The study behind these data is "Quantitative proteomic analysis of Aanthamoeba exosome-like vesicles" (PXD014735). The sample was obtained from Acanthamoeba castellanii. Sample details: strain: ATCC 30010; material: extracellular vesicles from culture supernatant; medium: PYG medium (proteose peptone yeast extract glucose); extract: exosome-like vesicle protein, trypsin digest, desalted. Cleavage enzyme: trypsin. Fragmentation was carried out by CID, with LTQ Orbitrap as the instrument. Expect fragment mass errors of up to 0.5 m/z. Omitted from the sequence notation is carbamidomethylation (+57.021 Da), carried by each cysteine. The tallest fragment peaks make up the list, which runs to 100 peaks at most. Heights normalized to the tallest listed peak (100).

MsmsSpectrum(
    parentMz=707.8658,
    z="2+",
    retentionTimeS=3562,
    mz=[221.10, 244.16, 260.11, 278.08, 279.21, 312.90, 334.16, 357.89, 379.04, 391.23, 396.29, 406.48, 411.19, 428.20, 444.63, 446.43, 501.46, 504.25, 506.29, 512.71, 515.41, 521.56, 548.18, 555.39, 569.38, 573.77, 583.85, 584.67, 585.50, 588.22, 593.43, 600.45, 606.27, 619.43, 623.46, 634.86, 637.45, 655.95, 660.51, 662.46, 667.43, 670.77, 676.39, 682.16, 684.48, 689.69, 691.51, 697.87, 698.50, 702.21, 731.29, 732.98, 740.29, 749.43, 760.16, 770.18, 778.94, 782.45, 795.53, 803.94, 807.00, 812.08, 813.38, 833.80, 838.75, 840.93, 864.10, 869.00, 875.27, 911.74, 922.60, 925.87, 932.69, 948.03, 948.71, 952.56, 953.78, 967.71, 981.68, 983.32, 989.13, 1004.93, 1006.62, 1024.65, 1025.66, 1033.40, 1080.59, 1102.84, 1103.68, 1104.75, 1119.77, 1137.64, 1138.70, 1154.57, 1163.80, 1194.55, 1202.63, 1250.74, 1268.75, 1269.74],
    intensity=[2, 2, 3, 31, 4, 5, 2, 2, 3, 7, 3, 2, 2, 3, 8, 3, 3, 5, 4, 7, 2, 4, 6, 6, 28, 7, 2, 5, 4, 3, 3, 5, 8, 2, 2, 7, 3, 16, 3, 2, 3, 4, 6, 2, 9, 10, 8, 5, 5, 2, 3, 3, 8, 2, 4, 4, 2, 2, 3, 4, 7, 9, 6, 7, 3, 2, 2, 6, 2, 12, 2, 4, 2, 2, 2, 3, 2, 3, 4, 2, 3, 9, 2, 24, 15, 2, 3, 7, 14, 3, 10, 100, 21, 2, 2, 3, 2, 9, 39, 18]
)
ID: TPINQLDELIMQ
Assignment confidence: weak, 50%
Next best: TPINQLDELLMQ, weak, 50%
I/L variants: identical fragment masses.
Observed mass: 1413.717 Da
Assignments for the first candidate:
278.08: y(2)
391.23: y(3)
504.25: y(4)
1103.68: y(9)
667.43: b(6)
782.45: b(7)
911.74: b(8)
1024.65: b(9)
1137.64: b(10)
1268.75: b(11)
1006.62: b(9)-H2O
1119.77: b(10)-H2O
1250.74: b(11)-H2O
1025.66: b(9) M+1
1104.75: y(9) M+1
1138.70: b(10) M+1
1269.74: b(11) M+1